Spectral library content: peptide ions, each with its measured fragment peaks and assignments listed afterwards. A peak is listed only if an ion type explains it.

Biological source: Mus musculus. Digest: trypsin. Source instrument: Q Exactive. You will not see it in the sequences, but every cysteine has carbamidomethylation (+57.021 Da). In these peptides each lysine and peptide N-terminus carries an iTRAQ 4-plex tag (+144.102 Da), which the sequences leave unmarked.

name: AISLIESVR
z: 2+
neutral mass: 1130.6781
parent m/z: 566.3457
Mass | RelativeIntensity | Ion
145.108 | 521 | cleaved tag
158.093 | 168 | y1-NH3+
175.119 | 911 | y1+
188.151 | 245 | a1+
216.145 | 535 | b1+
329.231 | 168 | b2+
361.219 | 327 | y3+
398.252 | 201 | b3-H2O+
416.263 | 325 | b3+
490.263 | 135 | y4+
511.337 | 252 | b4-H2O+
529.347 | 299 | b4+
585.336 | 244 | y5-H2O+
603.346 | 260 | y5+
642.432 | 130 | b5+
716.430 | 279 | y6+
803.463 | 999 | y7+
916.547 | 812 | y8+
Probability: 99%

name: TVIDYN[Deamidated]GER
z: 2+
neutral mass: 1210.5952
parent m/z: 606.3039
Mass | RelativeIntensity | Ion
136.076 | 76 | imm. Y
145.108 | 190 | cleaved tag
158.092 | 97 | y1-NH3+
175.119 | 448 | y1+
218.161 | 216 | a1+
246.157 | 311 | b1+
317.231 | 61 | a2+
344.156 | 75 | y3-NH3+
345.225 | 271 | b2+
361.183 | 999 | y3+
430.314 | 47 | a3+
458.310 | 92 | b3+
459.183 | 48 | y4-NH3+
476.210 | 52 | y4+
573.337 | 278 | b4+
622.246 | 49 | y5-NH3+
639.273 | 740 | y5+
737.276 | 38 | y6-NH3+
754.301 | 188 | y6+
851.427 | 67 | b6+
867.384 | 176 | y7+
966.453 | 241 | y8+
Probability: 99%

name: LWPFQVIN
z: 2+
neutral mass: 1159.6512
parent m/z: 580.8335
Mass | RelativeIntensity | Ion
101.071 | 296 | imm. Q
120.081 | 570 | imm. F
133.061 | 660 | y1+
145.109 | 383 | cleaved tag
229.119 | 198 | y2-NH3+
246.145 | 200 | y2+
258.193 | 405 | b1+
373.186 | 304 | internal-PFQ
444.272 | 999 | b2+
472.255 | 134 | internal-PFQV
541.324 | 221 | b3+
559.264 | 146 | internal-WPFQ
660.400 | 132 | a4+
688.393 | 621 | b4+
788.458 | 221 | a5+
816.453 | 725 | b5+
915.520 | 199 | b6+
Probability: 99%

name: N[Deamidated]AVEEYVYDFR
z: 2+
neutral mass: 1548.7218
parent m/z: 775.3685
Mass | RelativeIntensity | Ion
120.081 | 231 | imm. F
136.076 | 278 | imm. Y
145.109 | 246 | cleaved tag
158.092 | 80 | y1-NH3+
175.119 | 332 | y1+
260.136 | 273 | b1+
303.179 | 71 | a2+
305.161 | 122 | y2-NH3+
322.187 | 999 | y2+
331.173 | 289 | b2+
402.247 | 164 | a3+
430.242 | 201 | b3+
559.285 | 165 | b4+
688.327 | 235 | b5+
851.388 | 97 | b6+
862.410 | 108 | y6+
991.452 | 94 | y7+
1120.493 | 129 | y8+
1290.590 | 101 | y10+
Probability: 99%